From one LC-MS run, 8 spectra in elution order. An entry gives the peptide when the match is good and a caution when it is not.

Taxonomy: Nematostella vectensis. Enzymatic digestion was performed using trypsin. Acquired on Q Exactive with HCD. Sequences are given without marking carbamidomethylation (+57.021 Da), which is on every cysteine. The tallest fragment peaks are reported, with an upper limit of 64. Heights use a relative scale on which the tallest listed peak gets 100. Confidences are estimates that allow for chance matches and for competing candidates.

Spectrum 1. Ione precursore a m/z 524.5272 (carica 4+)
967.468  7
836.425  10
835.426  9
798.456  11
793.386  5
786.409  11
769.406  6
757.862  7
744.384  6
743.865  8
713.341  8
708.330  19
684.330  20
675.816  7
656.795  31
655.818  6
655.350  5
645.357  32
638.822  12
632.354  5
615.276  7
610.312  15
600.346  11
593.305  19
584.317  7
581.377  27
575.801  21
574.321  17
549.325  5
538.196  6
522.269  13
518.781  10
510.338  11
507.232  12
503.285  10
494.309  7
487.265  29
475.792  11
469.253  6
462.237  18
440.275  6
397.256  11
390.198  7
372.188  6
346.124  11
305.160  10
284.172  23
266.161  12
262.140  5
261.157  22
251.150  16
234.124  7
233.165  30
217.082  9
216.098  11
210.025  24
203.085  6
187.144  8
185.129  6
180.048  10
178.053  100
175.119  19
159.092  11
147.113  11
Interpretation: (carb)-RVTSIADHLNCGFALIHK 75%
Assigned peaks:
967.468  7 "?"
836.425  10 "?"
835.426  9 "?"
798.456  11 "?"
793.386  5 "b14²⁺"
786.409  11 "b7"
769.406  6 "?"
757.862  7 "b13²⁺"
744.384  6 "?"
743.865  8 "?"
713.341  8 "?"
708.330  19 "?"
684.330  20 "b12²⁺"
675.816  7 "b12-NH3²⁺"
656.795  31 "?"
655.818  6 "b11²⁺"
655.350  5 "y11²⁺"
645.357  32 "?"
638.822  12 "?"
632.354  5 "?"
615.276  7 "?"
610.312  15 "?"
600.346  11 "b5"
593.305  19 "?"
584.317  7 "?"
581.377  27 "y5"
575.801  21 "b10²⁺"
574.321  17 "?"
549.325  5 "?"
538.196  6 "?"
522.269  13 "?"
518.781  10 "b9²⁺"
510.338  11 "y4"
507.232  12 "?"
503.285  10 "?"
494.309  7 "?"
487.265  29 "b4"
475.792  11 "?"
469.253  6 "b4-H2O"
462.237  18 "b8²⁺"
440.275  6 "?"
397.256  11 "y3"
390.198  7 "?"
372.188  6 "?"
346.124  11 "?"
305.160  10 "?"
284.172  23 "y2"
266.161  12 "y2-H2O"
262.140  5 "?"
261.157  22 "?"
251.150  16 "?"
234.124  7 "?"
233.165  30 "?"
217.082  9 "?"
216.098  11 "?"
210.025  24 "?"
203.085  6 "?"
187.144  8 "?"
185.129  6 "?"
180.048  10 "?"
178.053  100 "?"
175.119  19 "?"
159.092  11 "?"
147.113  11 "y1"

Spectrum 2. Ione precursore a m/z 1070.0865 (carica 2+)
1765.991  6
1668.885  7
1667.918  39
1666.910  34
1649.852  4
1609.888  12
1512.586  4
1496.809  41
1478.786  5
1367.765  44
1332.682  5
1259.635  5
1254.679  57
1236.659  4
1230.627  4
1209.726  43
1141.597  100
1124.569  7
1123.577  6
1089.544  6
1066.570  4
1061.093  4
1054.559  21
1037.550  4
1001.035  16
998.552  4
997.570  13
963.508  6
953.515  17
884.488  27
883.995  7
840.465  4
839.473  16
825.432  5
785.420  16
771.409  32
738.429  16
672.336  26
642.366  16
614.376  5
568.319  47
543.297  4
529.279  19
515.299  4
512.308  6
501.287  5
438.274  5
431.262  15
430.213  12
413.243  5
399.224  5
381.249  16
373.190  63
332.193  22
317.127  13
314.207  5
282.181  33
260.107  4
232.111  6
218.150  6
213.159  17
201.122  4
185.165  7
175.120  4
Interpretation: VLCVGLELISTNTGIHVNAK isolated at M+1 99%
Chemical formula: C93H160N26O29S
Assigned peaks:
1765.991  6 "y17"
1668.885  7 "?"
1667.918  39 "y16 isotope"
1666.910  34 "y16"
1649.852  4 "?"
1609.888  12 "y15"
1512.586  4 "?"
1496.809  41 "y14"
1478.786  5 "y14-H2O"
1367.765  44 "y13"
1332.682  5 "?"
1259.635  5 "?"
1254.679  57 "y12"
1236.659  4 "y12-H2O"
1230.627  4 "?"
1209.726  43 "?"
1141.597  100 "y11"
1124.569  7 "y11-NH3"
1123.577  6 "y11-H2O"
1089.544  6 "?"
1066.570  4 "?"
1061.093  4 "?"
1054.559  21 "y10"
1037.550  4 "?"
1001.035  16 "?"
998.552  4 "?"
997.570  13 "b9"
963.508  6 "y18²⁺"
953.515  17 "y9"
884.488  27 "b8"
883.995  7 "?"
840.465  4 "?"
839.473  16 "y8"
825.432  5 "?"
785.420  16 "?"
771.409  32 "b7"
738.429  16 "y7"
672.336  26 "?"
642.366  16 "b6"
614.376  5 "?"
568.319  47 "y5"
543.297  4 "?"
529.279  19 "b5"
515.299  4 "?"
512.308  6 "?"
501.287  5 "a5"
438.274  5 "?"
431.262  15 "y4"
430.213  12 "int(LCVG)"
413.243  5 "?"
399.224  5 "int(VGLE)"
381.249  16 "?"
373.190  63 "b3"
332.193  22 "y3"
317.127  13 "int(CVG)"
314.207  5 "int(LIS)"
282.181  33 "?"
260.107  4 "int(CV)"
232.111  6 "int(CV-CO)"
218.150  6 "y2"
213.159  17 "b2"
201.122  4 "y2-NH3"
185.165  7 "a2"
175.120  4 "?"

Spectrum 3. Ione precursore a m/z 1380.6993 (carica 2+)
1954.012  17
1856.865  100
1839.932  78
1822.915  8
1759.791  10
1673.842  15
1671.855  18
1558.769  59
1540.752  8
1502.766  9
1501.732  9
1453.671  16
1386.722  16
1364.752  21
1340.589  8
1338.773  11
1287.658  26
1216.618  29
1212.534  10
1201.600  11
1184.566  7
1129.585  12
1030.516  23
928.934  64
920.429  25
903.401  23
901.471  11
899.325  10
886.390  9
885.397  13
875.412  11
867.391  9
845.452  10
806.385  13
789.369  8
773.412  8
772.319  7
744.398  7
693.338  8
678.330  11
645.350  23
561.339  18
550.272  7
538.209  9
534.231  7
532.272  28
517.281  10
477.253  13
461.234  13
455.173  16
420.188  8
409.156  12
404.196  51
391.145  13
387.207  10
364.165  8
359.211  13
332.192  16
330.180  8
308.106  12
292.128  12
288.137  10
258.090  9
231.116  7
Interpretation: MVGVYQQNPALGDVASVEQQLAENAK isolated at M+1 90%
Chemical formula: C118H191N33O41S
Assigned peaks:
1954.012  17 "?"
1856.865  100 "?"
1839.932  78 "y18"
1822.915  8 "y18-NH3"
1759.791  10 "?"
1673.842  15 "?"
1671.855  18 "y16"
1558.769  59 "y15"
1540.752  8 "y15-H2O"
1502.766  9 "?"
1501.732  9 "y14"
1453.671  16 "?"
1386.722  16 "y13"
1364.752  21 "?"
1340.589  8 "?"
1338.773  11 "?"
1287.658  26 "y12"
1216.618  29 "y11"
1212.534  10 "?"
1201.600  11 "b11"
1184.566  7 "b11-NH3"
1129.585  12 "y10"
1030.516  23 "y9"
928.934  64 "?"
920.429  25 "b8"
903.401  23 "b8-NH3"
901.471  11 "y8"
899.325  10 "?"
886.390  9 "?"
885.397  13 "?"
875.412  11 "?"
867.391  9 "?"
845.452  10 "?"
806.385  13 "b7"
789.369  8 "b7-NH3"
773.412  8 "y7"
772.319  7 "?"
744.398  7 "?"
693.338  8 "?"
678.330  11 "b6"
645.350  23 "y6"
561.339  18 "?"
550.272  7 "b5"
538.209  9 "?"
534.231  7 "int(YQQN)"
532.272  28 "y5"
517.281  10 "?"
477.253  13 "?"
461.234  13 "y4"
455.173  16 "?"
420.188  8 "int(YQQ)"
409.156  12 "?"
404.196  51 "?"
391.145  13 "?"
387.207  10 "b4"
364.165  8 "?"
359.211  13 "a4"
332.192  16 "y3"
330.180  8 "?"
308.106  12 "?"
292.128  12 "int(YQ)"
288.137  10 "b3"
258.090  9 "?"
231.116  7 "b2"

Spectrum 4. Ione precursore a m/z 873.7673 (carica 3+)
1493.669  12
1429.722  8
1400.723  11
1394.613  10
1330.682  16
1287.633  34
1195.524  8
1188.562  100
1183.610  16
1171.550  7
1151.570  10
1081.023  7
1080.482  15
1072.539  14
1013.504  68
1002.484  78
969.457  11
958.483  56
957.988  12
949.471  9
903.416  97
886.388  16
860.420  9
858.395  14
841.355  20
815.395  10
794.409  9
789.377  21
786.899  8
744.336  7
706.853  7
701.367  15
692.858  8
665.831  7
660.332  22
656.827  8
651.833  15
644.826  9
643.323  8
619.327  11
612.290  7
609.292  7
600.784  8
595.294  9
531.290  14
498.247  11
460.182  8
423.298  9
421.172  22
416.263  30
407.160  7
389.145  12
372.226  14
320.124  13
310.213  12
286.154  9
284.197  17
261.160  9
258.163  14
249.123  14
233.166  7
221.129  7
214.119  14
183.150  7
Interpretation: no peptide assigned

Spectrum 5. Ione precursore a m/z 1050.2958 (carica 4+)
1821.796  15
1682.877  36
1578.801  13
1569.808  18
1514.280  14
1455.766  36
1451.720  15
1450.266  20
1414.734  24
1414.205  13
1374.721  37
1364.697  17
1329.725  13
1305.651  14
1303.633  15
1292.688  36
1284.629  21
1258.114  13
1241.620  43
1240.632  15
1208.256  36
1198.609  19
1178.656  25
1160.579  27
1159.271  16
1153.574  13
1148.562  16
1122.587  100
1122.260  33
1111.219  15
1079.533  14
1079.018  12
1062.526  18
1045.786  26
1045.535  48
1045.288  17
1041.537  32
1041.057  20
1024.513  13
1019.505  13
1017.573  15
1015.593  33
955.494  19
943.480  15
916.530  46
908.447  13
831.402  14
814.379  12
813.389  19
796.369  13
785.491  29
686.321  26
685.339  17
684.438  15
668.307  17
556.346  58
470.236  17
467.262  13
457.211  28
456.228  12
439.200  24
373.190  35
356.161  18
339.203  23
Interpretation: QMLTQTQPIQQAVFTGHINQFTNIYNYVMTKPNVVK isolated at M+3 80%; else QMLTQTQPIQQ(deam)AVFTGHINQFTNIYNYVMTKPNVVK isolated at M+2 5%
Assigned peaks (best match):
1821.796  15 "?"
1682.877  36 "y14"
1578.801  13 "?"
1569.808  18 "?"
1514.280  14 "?"
1455.766  36 "y12"
1451.720  15 "?"
1450.266  20 "?"
1414.734  24 "?"
1414.205  13 "?"
1374.721  37 "?"
1364.697  17 "y23²⁺"
1329.725  13 "?"
1305.651  14 "b23-NH3²⁺"
1303.633  15 "?"
1292.688  36 "y11"
1284.629  21 "?"
1258.114  13 "?"
1241.620  43 "?"
1240.632  15 "y21²⁺"
1208.256  36 "?"
1198.609  19 "y31³⁺"
1178.656  25 "y10"
1160.579  27 "?"
1159.271  16 "?"
1153.574  13 "?"
1148.562  16 "?"
1122.587  100 "y29³⁺ isotope"
1122.260  33 "y29³⁺"
1111.219  15 "?"
1079.533  14 "?"
1079.018  12 "?"
1062.526  18 "?"
1045.786  26 "prec-NH3⁴⁺ 2nd isotope"
1045.535  48 "prec-NH3⁴⁺ isotope"
1045.288  17 "prec-NH3⁴⁺"
1041.537  32 "b9"
1041.057  20 "?"
1024.513  13 "b9-NH3"
1019.505  13 "?"
1017.573  15 "?"
1015.593  33 "y9"
955.494  19 "b17²⁺"
943.480  15 "?"
916.530  46 "y8"
908.447  13 "?"
831.402  14 "b7"
814.379  12 "b7-NH3"
813.389  19 "b7-H2O"
796.369  13 "?"
785.491  29 "y7"
686.321  26 "b6-NH3"
685.339  17 "b6-H2O"
684.438  15 "y6"
668.307  17 "?"
556.346  58 "y5"
470.236  17 "?"
467.262  13 "int(QPIQ)"
457.211  28 "b4-NH3"
456.228  12 "b4-H2O"
439.200  24 "?"
373.190  35 "b3"
356.161  18 "b3-NH3"
339.203  23 "y9³⁺"

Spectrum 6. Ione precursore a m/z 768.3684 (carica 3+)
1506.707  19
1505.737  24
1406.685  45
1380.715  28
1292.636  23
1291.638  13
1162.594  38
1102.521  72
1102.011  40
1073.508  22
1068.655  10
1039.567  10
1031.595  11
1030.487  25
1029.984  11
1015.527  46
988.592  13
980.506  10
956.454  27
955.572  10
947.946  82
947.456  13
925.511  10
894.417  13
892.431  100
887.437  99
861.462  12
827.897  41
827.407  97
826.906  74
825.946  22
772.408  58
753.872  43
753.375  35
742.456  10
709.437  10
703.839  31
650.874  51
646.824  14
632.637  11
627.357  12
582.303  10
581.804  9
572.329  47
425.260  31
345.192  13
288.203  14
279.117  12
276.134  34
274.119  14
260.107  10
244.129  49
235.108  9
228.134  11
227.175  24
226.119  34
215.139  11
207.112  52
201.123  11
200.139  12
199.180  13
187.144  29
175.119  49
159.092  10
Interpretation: VGSFQMFVDEFKDAEFHLR isolated at M+1 99%
Chemical formula: C106H152N26O30S
Assigned peaks:
1506.707  19 "?"
1505.737  24 "y12"
1406.685  45 "y11"
1380.715  28 "?"
1292.636  23 "y10 isotope"
1291.638  13 "y10"
1162.594  38 "y9"
1102.521  72 "y18²⁺ isotope"
1102.011  40 "y18²⁺"
1073.508  22 "y17²⁺"
1068.655  10 "?"
1039.567  10 "?"
1031.595  11 "?"
1030.487  25 "y16²⁺ isotope"
1029.984  11 "y16²⁺"
1015.527  46 "y8"
988.592  13 "?"
980.506  10 "?"
956.454  27 "y15²⁺"
955.572  10 "?"
947.946  82 "y15-NH3²⁺"
947.456  13 "y15-H2O²⁺"
925.511  10 "?"
894.417  13 "?"
892.431  100 "y14²⁺"
887.437  99 "y7"
861.462  12 "?"
827.897  41 "?"
827.407  97 "y13²⁺ isotope"
826.906  74 "y13²⁺"
825.946  22 "?"
772.408  58 "y6"
753.872  43 "y12²⁺ isotope"
753.375  35 "y12²⁺"
742.456  10 "?"
709.437  10 "?"
703.839  31 "y11²⁺"
650.874  51 "?"
646.824  14 "?"
632.637  11 "?"
627.357  12 "?"
582.303  10 "y9²⁺ isotope"
581.804  9 "y9²⁺"
572.329  47 "y4"
425.260  31 "y3"
345.192  13 "?"
288.203  14 "y2"
279.117  12 "int(MF)"
276.134  34 "int(FQ)"
274.119  14 "?"
260.107  10 "int(QM)"
244.129  49 "b3"
235.108  9 "int(SF)"
228.134  11 "?"
227.175  24 "?"
226.119  34 "b3-H2O"
215.139  11 "?"
207.112  52 "int(SF-CO)"
201.123  11 "?"
200.139  12 "?"
199.180  13 "?"
187.144  29 "?"
175.119  49 "y1"
159.092  10 "?"

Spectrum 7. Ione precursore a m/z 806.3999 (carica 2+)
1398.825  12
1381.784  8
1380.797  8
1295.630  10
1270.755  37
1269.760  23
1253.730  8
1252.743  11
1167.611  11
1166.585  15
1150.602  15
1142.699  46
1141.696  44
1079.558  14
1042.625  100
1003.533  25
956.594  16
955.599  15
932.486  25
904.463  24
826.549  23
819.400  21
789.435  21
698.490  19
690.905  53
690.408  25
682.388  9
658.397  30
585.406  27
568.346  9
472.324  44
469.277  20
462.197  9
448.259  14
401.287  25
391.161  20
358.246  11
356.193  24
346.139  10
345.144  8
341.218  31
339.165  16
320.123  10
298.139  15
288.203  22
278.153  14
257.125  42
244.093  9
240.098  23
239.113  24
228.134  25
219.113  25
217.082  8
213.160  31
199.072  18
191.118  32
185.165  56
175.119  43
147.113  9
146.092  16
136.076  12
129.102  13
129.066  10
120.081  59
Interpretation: ESVESFIEECIIR isolated at M+1 90%
Chemical formula: C69H111N17O25S
Assigned peaks:
1398.825  12 "?"
1381.784  8 "?"
1380.797  8 "?"
1295.630  10 "y10"
1270.755  37 "?"
1269.760  23 "?"
1253.730  8 "?"
1252.743  11 "?"
1167.611  11 "?"
1166.585  15 "y9"
1150.602  15 "?"
1142.699  46 "?"
1141.696  44 "?"
1079.558  14 "y8"
1042.625  100 "?"
1003.533  25 "?"
956.594  16 "?"
955.599  15 "?"
932.486  25 "y7"
904.463  24 "?"
826.549  23 "?"
819.400  21 "y6"
789.435  21 "?"
698.490  19 "?"
690.905  53 "?"
690.408  25 "?"
682.388  9 "?"
658.397  30 "?"
585.406  27 "?"
568.346  9 "?"
472.324  44 "?"
469.277  20 "?"
462.197  9 "?"
448.259  14 "?"
401.287  25 "y3"
391.161  20 "?"
358.246  11 "?"
356.193  24 "?"
346.139  10 "?"
345.144  8 "?"
341.218  31 "?"
339.165  16 "?"
320.123  10 "?"
298.139  15 "b3-H2O"
288.203  22 "y2"
278.153  14 "?"
257.125  42 "?"
244.093  9 "?"
240.098  23 "?"
239.113  24 "?"
228.134  25 "?"
219.113  25 "?"
217.082  8 "b2"
213.160  31 "?"
199.072  18 "b2-H2O"
191.118  32 "?"
185.165  56 "?"
175.119  43 "y1"
147.113  9 "?"
146.092  16 "?"
136.076  12 "?"
129.102  13 "?"
129.066  10 "?"
120.081  59 "immonium F"

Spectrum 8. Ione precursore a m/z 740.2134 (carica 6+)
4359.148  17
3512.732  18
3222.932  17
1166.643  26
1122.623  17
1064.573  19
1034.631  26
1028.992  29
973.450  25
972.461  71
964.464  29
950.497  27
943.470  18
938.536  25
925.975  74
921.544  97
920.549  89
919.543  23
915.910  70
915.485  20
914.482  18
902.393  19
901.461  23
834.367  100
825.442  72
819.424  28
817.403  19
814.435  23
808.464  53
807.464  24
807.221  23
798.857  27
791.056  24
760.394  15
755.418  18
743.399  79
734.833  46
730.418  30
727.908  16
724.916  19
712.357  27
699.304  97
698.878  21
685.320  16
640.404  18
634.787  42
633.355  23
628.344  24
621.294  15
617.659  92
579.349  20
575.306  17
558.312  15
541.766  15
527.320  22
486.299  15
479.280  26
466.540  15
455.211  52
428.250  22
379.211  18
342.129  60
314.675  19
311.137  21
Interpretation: HHVQNHTDLGEEAQAYILKGELVPDELMVDLILHELDAK isolated at M+3 99%
Chemical formula: C196H310N52O63S
Assigned peaks:
4359.148  17 "?"
3512.732  18 "?"
3222.932  17 "?"
1166.643  26 "y10"
1122.623  17 "?"
1064.573  19 "?"
1034.631  26 "?"
1028.992  29 "b18²⁺"
973.450  25 "?"
972.461  71 "b17²⁺"
964.464  29 "?"
950.497  27 "?"
943.470  18 "?"
938.536  25 "y8"
925.975  74 "y16²⁺"
921.544  97 "?"
920.549  89 "?"
919.543  23 "?"
915.910  70 "b16²⁺"
915.485  20 "?"
914.482  18 "?"
902.393  19 "?"
901.461  23 "?"
834.367  100 "b15²⁺"
825.442  72 "y7"
819.424  28 "?"
817.403  19 "?"
814.435  23 "?"
808.464  53 "?"
807.464  24 "?"
807.221  23 "?"
798.857  27 "b14²⁺"
791.056  24 "b21³⁺"
760.394  15 "?"
755.418  18 "y13²⁺"
743.399  79 "?"
734.833  46 "b13²⁺"
730.418  30 "?"
727.908  16 "?"
724.916  19 "?"
712.357  27 "y6"
699.304  97 "b12²⁺"
698.878  21 "y12²⁺"
685.320  16 "int(PDELMV)"
640.404  18 "?"
634.787  42 "b11²⁺"
633.355  23 "y11²⁺"
628.344  24 "?"
621.294  15 "?"
617.659  92 "y16³⁺"
579.349  20 "?"
575.306  17 "y5"
558.312  15 "?"
541.766  15 "b9²⁺"
527.320  22 "?"
486.299  15 "?"
479.280  26 "?"
466.540  15 "b12³⁺"
455.211  52 "int(PDEL)"
428.250  22 "y4-H2O"
379.211  18 "?"
342.129  60 "int(PDE)"
314.675  19 "?"
311.137  21 "?"